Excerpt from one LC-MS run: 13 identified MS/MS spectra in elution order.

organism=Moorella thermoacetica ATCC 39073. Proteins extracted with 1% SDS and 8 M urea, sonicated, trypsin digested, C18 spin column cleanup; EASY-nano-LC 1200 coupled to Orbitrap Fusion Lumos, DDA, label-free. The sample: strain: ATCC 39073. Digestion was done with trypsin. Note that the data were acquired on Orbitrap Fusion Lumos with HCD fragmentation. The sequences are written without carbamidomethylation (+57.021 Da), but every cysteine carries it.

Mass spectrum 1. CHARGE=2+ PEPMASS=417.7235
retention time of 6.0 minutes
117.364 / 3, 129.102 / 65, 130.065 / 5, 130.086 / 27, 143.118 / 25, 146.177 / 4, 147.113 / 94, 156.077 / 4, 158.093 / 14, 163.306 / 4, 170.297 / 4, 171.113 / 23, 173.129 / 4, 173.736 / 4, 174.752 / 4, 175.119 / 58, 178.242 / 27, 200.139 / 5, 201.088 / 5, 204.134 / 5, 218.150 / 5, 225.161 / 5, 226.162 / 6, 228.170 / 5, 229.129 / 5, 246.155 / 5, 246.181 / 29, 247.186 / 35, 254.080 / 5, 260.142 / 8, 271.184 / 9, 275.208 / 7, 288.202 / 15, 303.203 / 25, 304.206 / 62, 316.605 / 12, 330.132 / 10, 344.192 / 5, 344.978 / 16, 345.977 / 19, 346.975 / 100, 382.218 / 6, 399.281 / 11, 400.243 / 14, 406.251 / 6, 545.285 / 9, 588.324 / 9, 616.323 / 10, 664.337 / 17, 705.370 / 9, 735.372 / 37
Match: VAEEMKK, fairly confident
Mass error: +0.9 ppm
Order not fixed by the main ion series: none
Assigned peaks: y1-H2O 129.102; y1-NH3 130.086; a2 143.118; y1 147.113; b2 171.113; y2 275.208; int. AEE 330.132; y3 406.251; y5 664.337; y6 735.372

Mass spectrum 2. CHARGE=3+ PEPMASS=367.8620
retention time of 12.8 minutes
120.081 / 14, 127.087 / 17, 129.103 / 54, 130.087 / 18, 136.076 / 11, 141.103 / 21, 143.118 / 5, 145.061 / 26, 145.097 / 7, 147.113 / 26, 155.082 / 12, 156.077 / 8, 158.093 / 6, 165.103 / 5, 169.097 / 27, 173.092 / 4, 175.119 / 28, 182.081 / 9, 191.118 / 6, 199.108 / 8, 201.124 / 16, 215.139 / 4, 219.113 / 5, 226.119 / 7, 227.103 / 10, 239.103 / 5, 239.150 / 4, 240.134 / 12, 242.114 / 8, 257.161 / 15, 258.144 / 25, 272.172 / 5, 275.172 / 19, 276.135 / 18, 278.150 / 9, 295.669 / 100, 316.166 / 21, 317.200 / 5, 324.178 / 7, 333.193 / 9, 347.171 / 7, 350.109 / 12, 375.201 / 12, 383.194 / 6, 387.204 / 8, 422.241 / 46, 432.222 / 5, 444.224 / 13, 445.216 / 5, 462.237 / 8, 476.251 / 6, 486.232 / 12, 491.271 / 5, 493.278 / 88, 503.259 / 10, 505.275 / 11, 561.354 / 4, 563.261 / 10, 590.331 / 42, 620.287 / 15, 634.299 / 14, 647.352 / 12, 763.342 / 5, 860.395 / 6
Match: IKPEMQAER, fairly confident
Mass error: -0.6 ppm
Order not fixed by the main ion series: I1-K2, A7-E8
Assigned peaks: y1-NH3 158.093; y1 175.119; y3 375.201; y4-NH3 486.232; y4 503.259; y5 634.299; y6 763.342; y7 860.395
Probably co-isolated: SGPAFQK (2+, m/z 367.70): b2 145.061; y1 147.113; b3 242.114; y2 275.172; y3 422.241; y4 493.278; y5 590.331; y6 647.352

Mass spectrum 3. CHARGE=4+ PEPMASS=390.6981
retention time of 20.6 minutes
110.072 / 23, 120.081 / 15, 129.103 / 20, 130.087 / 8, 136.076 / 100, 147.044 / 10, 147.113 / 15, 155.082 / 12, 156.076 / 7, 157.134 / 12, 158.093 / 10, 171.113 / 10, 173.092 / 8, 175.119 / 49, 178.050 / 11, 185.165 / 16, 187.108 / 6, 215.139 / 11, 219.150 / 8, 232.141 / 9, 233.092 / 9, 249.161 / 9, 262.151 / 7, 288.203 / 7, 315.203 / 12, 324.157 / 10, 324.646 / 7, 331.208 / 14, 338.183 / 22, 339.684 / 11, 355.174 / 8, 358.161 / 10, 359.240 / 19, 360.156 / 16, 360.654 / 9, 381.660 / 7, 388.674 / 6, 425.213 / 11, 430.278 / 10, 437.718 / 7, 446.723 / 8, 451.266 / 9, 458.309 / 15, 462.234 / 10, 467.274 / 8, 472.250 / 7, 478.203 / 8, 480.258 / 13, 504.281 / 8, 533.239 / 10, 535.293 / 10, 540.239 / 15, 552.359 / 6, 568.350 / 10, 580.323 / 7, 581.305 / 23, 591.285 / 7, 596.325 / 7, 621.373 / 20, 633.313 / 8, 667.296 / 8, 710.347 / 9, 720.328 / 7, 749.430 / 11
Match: YGAHGTSHQYVALR, fairly confident
Mass error: -0.5 ppm
Order not fixed by the main ion series: Y1-H8
Assigned peaks: immonium H 110.072; immonium Y 136.076; y1-NH3 158.093; y1 175.119; y2 288.203; y3 359.240; y4 458.309; int. QYVA 462.234; y5 621.373; y6 749.430

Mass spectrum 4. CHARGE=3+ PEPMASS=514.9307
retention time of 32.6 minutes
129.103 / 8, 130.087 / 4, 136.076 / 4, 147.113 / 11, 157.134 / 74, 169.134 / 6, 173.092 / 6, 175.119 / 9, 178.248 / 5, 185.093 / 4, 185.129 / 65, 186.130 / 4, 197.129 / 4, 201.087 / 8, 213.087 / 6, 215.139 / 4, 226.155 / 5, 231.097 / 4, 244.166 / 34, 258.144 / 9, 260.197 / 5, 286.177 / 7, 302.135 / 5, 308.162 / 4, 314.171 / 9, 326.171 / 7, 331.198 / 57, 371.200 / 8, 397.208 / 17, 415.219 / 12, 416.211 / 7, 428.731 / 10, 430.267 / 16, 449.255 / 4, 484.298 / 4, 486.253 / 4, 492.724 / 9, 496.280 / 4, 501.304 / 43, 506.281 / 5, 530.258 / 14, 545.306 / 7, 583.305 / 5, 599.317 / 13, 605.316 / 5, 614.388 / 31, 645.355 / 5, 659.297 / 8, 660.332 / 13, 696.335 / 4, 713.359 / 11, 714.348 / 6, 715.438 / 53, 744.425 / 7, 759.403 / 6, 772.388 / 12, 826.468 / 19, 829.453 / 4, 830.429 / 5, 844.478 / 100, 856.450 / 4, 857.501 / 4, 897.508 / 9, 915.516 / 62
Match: RVDLDNPQESELK, fairly confident
Mass error: +1.1 ppm
Order not fixed by the main ion series: R1-D3, P7-Q8, E9-E11
Assigned peaks: y1-H2O 129.103; y1-NH3 130.087; y1 147.113; y2 260.197; b3 371.200; y9^2+ 530.258; b5 599.317; y5 605.316; b6-NH3 696.335; b6 713.359; y7 830.429
Probably co-isolated: GDPVDEAGLR (2+, m/z 514.76): y1 175.119; y5 545.306; y6 660.332; y7 759.403; y8 856.450

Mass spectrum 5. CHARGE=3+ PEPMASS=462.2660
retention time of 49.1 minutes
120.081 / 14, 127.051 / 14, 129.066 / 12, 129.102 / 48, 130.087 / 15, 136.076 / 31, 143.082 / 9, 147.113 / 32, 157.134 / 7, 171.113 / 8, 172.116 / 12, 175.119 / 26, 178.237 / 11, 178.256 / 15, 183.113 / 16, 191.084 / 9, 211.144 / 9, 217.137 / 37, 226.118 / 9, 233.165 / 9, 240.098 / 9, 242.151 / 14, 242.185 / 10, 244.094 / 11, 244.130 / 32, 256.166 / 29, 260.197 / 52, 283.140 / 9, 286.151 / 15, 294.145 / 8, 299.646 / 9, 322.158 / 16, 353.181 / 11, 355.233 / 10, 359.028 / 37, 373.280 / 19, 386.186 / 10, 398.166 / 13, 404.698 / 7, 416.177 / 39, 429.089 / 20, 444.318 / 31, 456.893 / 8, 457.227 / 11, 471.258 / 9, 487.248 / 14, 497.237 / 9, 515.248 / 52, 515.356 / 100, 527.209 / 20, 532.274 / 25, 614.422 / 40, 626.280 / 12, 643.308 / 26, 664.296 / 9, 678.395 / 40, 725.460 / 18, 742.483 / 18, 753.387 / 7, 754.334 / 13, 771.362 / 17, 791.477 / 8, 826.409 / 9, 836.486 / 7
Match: GDKDVQQVAAILK, confident
Mass error: +2.9 ppm
Order not fixed by the main ion series: G1-D4
Assigned peaks: y1-H2O 129.102; y1-NH3 130.087; int. AA 143.082; y1 147.113; int. VA 171.113; int. VAA 242.151; y2-H2O 242.185; int. DK 244.130; int. AAI 256.166; y2 260.197; b3-H2O 283.140; b6^2+ 322.158; int. VAAI 355.233; y3 373.280; b7^2+ 386.186; b4-H2O 398.166; b4 416.177; y4 444.318; int. KDVQ 471.258; a5 487.248; b5-H2O 497.237; b5 515.248; y5 515.356; y6 614.422; b6-NH3 626.280; b6 643.308; y7-NH3 725.460; y7 742.483; b7-NH3 754.334; b7 771.362

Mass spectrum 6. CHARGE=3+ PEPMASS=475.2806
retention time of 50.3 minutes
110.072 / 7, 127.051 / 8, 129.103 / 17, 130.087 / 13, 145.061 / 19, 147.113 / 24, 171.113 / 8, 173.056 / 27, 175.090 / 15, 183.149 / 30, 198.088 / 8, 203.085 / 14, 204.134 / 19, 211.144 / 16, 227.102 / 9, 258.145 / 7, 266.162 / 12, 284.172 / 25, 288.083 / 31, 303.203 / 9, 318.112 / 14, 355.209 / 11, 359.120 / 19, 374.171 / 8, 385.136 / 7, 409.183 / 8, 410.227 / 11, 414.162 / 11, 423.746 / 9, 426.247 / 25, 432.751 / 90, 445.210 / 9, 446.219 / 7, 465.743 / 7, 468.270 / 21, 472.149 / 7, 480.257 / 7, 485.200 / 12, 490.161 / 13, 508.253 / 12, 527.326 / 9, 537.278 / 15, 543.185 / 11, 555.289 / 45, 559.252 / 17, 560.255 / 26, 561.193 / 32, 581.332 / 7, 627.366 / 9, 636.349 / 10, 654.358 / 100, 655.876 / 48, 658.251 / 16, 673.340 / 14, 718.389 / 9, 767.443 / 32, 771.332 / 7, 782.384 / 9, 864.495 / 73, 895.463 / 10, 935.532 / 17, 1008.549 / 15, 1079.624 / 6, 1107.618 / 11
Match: IGAEVRPGDILVGK, fairly confident
Mass error: +0.4 ppm
Order not fixed by the main ion series: A3-E4, V5-D9
Assigned peaks: y1-H2O 129.103; y1-NH3 130.087; y1 147.113; b2 171.113; y2 204.134; y3 303.203; y10^2+ 527.326; y12^2+ 627.366; y13^2+ 655.876; b9 895.463; b10 1008.549

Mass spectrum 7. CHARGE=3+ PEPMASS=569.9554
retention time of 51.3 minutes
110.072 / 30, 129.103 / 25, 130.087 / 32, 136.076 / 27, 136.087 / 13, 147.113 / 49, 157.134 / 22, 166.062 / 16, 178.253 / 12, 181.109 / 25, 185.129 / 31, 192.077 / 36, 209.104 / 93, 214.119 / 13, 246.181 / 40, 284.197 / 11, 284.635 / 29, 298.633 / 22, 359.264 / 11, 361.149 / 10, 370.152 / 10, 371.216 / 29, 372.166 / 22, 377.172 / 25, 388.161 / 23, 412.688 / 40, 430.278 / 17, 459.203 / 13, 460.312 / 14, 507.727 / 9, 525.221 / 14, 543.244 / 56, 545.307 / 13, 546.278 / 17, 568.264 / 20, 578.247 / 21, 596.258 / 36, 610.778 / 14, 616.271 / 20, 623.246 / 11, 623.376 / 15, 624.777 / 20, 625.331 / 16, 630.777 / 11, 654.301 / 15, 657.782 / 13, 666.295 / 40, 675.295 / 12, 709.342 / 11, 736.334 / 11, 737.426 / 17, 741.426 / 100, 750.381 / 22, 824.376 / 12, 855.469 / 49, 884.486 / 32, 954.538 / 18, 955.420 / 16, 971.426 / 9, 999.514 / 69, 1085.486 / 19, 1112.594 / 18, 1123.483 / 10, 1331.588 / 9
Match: AHYSHIDFNYTIVK, confident
Mass error: +1.6 ppm
Order not fixed by the main ion series: none
Assigned peaks: immonium H 110.072; y1-H2O 129.103; y1-NH3 130.087; immonium Y 136.076; y1 147.113; a2 181.109; b2 209.104; y2 246.181; b5^2+ 298.633; y3 359.264; int. HYS-H2O 370.152; b3 372.166; int. HYS 388.161; b7^2+ 412.688; b4 459.203; y4 460.312; int. HYSH 525.221; b9^2+ 543.244; y13^3+ 546.278; a5 568.264; b5-H2O 578.247; b5 596.258; b10-NH3^2+ 616.271; y5 623.376; b10^2+ 624.777; y10^2+ 625.331; b11-H2O^2+ 666.295; b11^2+ 675.295; b6 709.342; y6 737.426; y12^2+ 750.381; b7 824.376; y7 884.486; b8 971.426; y8 999.514; b9 1085.486; y9 1112.594; b11-H2O 1331.588
Probably co-isolated: LAVNPVDVGVR (2+, m/z 569.83): b2 185.129; b3 284.197; y4 430.278; y5 545.307; y7 741.426; y8 855.469; y9 954.538

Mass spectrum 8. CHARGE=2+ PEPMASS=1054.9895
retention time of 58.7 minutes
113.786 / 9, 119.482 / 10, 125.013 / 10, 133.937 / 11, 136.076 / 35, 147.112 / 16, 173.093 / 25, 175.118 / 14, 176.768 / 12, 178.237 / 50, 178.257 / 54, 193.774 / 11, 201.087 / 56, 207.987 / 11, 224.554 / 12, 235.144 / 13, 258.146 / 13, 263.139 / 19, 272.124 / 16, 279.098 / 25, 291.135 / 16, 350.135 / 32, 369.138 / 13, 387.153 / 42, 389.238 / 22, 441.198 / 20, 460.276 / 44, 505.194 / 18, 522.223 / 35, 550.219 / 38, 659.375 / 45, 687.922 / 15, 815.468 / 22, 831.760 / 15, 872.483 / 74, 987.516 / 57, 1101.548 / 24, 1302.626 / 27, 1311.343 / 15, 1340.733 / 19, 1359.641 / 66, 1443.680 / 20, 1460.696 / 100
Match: AEADYVTGSNNDGGVAQALEK, confident
Mass error: -0.6 ppm
Order not fixed by the main ion series: A1-E2, S9-N10, G14-V15, A16-Q17, L19-E20
Assigned peaks: immonium Y 136.076; y1 147.112; a2 173.093; b2 201.087; int. YV-CO 235.144; y2-H2O 258.146; int. YV 263.139; b3 272.124; int. DY 279.098; int. ADY 350.135; b4-H2O 369.138; b4 387.153; y3 389.238; y4 460.276; a5 522.223; b5 550.219; y6 659.375; y8 815.468; y9 872.483; y10 987.516; y11 1101.548; y13 1302.626; y14 1359.641; y15-NH3 1443.680; y15 1460.696

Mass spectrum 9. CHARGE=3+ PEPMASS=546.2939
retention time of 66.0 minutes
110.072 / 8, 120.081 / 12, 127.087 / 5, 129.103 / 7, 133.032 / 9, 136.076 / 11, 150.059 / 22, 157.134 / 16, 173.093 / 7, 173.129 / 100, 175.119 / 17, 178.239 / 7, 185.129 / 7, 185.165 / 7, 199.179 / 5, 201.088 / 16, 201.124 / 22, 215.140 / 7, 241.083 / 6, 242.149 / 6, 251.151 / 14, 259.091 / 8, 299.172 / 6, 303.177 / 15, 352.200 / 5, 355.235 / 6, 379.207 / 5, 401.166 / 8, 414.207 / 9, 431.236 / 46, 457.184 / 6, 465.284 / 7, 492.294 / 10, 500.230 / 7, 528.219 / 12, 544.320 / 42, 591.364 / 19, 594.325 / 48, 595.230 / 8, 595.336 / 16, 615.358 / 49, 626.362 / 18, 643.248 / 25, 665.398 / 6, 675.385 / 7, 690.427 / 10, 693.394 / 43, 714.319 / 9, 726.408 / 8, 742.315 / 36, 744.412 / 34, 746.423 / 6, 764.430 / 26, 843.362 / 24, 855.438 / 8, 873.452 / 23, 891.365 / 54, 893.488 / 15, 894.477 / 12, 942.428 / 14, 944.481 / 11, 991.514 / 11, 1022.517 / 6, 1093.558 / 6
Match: HLTLEVAEEAIQQR, confident
Mass error: +1.1 ppm
Order not fixed by the main ion series: H1-L2
Assigned peaks: immonium H 110.072; int. AI-CO 157.134; int. AE-CO 173.093; y1 175.119; int. AI 185.129; int. AE 201.088; int. LT 215.140; int. EE-H2O 241.083; int. IQ 242.149; b2 251.151; int. EE 259.091; y2 303.177; b3 352.200; y3-NH3 414.207; y3 431.236; b4 465.284; y4 544.320; b5 594.325; y5 615.358; a6 665.398; b6-H2O 675.385; b6 693.394; b7-H2O 746.423; b7 764.430; y7-H2O 855.438; y7 873.452; y8 944.481; b9 1022.517; b10 1093.558
Probably co-isolated: VGDEVVLFGR (2+, m/z 545.80): y3 379.207; b4 401.166; y4 492.294; y5 591.364; y6 690.427

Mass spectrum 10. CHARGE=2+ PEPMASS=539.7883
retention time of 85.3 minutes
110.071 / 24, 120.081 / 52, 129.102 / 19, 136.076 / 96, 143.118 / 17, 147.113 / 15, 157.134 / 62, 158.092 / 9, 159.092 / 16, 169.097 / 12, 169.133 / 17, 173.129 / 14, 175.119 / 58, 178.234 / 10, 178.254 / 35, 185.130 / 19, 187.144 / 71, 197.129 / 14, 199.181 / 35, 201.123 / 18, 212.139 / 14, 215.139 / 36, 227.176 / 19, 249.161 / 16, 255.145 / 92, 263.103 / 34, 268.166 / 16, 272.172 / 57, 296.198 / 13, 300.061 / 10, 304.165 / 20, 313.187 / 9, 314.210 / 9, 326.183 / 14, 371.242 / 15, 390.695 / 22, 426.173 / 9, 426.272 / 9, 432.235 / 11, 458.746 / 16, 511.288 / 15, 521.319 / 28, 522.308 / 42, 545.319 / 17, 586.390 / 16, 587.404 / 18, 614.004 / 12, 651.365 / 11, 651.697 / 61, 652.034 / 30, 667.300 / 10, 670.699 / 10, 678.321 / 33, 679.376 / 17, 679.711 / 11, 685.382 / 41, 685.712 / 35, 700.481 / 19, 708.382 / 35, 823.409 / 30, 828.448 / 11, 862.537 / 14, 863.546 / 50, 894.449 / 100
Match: AIADYLAWR, confident
Mass error: +1.2 ppm
Order not fixed by the main ion series: A1-I2, A7-W8
Assigned peaks: immonium Y 136.076; a2 157.134; y1-NH3 158.092; immonium W 159.092; y1 175.119; b2 185.130; y3 432.235; y4 545.319; y5 708.382; y6 823.409; y7 894.449

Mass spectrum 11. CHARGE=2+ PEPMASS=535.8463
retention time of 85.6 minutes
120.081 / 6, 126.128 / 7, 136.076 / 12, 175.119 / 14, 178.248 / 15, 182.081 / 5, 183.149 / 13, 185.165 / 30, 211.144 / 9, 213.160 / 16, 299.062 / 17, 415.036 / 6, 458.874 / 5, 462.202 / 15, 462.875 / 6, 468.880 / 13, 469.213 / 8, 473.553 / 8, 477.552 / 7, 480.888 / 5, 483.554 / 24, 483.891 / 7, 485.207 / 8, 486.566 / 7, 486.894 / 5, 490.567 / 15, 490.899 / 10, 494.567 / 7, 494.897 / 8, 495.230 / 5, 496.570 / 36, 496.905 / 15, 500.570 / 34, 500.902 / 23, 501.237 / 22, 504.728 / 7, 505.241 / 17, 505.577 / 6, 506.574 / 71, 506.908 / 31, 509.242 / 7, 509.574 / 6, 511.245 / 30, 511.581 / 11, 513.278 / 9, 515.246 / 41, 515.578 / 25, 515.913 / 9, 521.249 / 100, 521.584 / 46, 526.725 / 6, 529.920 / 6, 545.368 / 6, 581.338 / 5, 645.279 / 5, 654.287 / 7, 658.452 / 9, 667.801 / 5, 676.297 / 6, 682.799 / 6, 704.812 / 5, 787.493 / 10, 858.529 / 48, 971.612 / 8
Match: VLAELATILK, fairly confident
Mass error: +3.1 ppm
Order not fixed by the main ion series: A6-K10
Assigned peaks: a2 185.165; b2 213.160; y5 545.368; y6 658.452; y7 787.493; y8 858.529; y9 971.612

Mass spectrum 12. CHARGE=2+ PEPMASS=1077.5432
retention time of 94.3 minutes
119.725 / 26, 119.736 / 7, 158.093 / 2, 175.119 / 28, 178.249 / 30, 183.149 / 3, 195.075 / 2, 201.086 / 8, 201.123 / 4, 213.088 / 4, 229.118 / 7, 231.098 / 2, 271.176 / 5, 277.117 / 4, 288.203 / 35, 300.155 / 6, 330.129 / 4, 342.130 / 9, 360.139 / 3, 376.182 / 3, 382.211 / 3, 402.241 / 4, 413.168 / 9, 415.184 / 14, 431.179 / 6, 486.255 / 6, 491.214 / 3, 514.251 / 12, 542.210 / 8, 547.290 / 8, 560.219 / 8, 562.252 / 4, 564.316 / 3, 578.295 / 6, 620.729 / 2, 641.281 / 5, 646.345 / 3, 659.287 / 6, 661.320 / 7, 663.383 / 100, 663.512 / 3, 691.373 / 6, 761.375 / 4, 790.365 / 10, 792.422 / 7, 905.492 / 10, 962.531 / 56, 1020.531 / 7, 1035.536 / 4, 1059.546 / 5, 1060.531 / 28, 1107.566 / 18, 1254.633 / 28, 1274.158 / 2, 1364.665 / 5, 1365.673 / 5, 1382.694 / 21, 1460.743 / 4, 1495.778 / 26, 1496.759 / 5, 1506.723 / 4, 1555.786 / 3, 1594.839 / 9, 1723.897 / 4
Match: ETEAEVLQFSDLTLNTSTR, fairly confident
Mass error: +10.7 ppm
Order not fixed by the main ion series: E1-T2, D11-L12, N15-T18
Assigned peaks: y1-NH3 158.093; y1 175.119; b2-H2O 213.088; b2 231.098; int. AEV 300.155; int. EAE 330.129; b3-H2O 342.130; b3 360.139; b4-H2O 413.168; b4 431.179; b5-H2O 542.210; b5 560.219; y5 578.295; b6-H2O 641.281; b6 659.287; y6 691.373; y7 792.422; y9 1020.531; y10 1107.566; y11 1254.633; y12-NH3 1365.673; y12 1382.694; y13 1495.778; y14 1594.839; y15 1723.897

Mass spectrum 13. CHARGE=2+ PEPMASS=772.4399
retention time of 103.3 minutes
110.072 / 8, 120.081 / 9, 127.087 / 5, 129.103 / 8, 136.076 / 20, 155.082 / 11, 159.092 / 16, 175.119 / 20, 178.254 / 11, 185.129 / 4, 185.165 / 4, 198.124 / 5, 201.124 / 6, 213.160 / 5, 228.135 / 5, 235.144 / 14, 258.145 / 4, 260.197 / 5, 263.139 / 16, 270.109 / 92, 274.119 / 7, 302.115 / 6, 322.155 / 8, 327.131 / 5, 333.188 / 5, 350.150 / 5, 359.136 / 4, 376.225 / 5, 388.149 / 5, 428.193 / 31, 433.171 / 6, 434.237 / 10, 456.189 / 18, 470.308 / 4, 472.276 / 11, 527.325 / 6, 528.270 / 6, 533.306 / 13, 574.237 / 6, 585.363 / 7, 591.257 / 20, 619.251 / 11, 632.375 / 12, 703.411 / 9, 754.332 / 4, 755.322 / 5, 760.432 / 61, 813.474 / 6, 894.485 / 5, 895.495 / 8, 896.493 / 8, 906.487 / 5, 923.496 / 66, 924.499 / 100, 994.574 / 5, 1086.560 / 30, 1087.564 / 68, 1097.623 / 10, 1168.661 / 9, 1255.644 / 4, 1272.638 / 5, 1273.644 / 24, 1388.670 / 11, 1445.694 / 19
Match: VYLAGGGILDLPDLK, fairly confident
Mass error: -0.3 ppm
Order not fixed by the main ion series: V1-Y2, G5-I8, L9-D10, P12-D13, L14-K15
Assigned peaks: y1-H2O 129.103; immonium Y 136.076; a2 235.144; y2 260.197; b2 263.139; b3 376.225; y4 472.276; y5 585.363; y13-H2O^2+ 632.375; y7 813.474; y11 1097.623; y12 1168.661